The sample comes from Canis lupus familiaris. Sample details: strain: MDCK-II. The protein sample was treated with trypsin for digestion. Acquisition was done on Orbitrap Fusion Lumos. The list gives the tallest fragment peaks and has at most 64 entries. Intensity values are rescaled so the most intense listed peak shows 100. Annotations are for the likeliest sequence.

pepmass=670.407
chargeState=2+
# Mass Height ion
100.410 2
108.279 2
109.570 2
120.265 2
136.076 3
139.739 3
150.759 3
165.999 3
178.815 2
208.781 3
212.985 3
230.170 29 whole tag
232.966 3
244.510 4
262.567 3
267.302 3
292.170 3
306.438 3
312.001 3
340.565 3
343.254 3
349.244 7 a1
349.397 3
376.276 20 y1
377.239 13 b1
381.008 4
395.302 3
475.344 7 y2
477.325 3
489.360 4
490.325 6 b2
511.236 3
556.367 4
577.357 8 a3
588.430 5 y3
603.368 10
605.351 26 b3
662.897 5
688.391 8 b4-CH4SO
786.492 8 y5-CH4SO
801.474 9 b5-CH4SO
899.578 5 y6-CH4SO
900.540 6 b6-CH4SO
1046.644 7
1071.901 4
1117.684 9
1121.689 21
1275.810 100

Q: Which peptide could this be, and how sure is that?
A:
1. [TMT6plex]-FLDM[Oxidation]LVK[TMT6plex] (almost certain)